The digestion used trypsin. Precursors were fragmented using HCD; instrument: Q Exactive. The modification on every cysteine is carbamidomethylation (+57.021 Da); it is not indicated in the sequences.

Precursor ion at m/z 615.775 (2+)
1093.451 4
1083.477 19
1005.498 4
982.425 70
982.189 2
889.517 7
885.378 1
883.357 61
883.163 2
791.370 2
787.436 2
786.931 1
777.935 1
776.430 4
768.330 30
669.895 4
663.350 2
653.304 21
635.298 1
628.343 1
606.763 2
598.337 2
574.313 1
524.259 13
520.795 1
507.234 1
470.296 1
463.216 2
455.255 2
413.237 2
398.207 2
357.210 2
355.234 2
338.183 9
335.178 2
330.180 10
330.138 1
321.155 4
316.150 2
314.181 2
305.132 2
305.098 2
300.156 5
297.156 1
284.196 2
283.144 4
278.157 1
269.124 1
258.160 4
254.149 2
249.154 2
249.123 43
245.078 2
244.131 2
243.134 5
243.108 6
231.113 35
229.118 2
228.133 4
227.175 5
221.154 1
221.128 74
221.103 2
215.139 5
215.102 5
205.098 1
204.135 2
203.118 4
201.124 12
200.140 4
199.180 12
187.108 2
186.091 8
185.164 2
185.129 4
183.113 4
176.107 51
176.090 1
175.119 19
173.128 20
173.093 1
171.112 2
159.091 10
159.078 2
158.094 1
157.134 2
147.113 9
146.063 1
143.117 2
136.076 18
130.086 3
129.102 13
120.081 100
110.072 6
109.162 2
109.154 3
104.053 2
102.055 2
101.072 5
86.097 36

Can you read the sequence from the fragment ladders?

Precursor m/z 615.775, charge 2+, neutral mass 1229.535 Da.

Series: y; read from: C-terminus; start: water plus a proton (19.018):
y1 175.119: +156.101 = R
y2 338.183: +163.064 = Y
y3 524.259: +186.076 = W
y4 653.304: +129.045 = E
y5 768.330: +115.026 = D
y6 883.357: +115.027 = D
y7 982.425: +99.068 = V
y8 1083.477: +101.052 = T
Spacing between the final y ion and MH+: 147.07 = F

b ladder (N-terminus first), start = proton (1.007):
b2 249.123: +248.116 = a mass that would fit F + T
b4 463.216: +214.093 = a mass that would fit D + V

So the match is FTVDDEWYR, and its mass works out to 1229.535 Da.

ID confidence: 99%
Fragment annotation: immonium F 120.08, a2 221.13, y7 982.43, y6 883.36, b2 249.12, b2-H2O 231.11, y5 768.33, y4 653.30, internal TV-CO 173.13, y8 1083.48, y1 175.12, immonium Y 136.08, y3 524.26, internal TV 201.12, immonium W 159.09, b3-H2O 330.18, y2 338.18, internal VD 215.10, internal TV-H2O 183.11, y2-NH3 321.16, internal VD-CO 187.11, internal TVD 316.15, internal DE 245.08, precursor-H2O++ 606.76, b4 463.22, immonium E 102.06, y4-H2O 635.30, y1-NH3 158.09, y3-NH3 507.23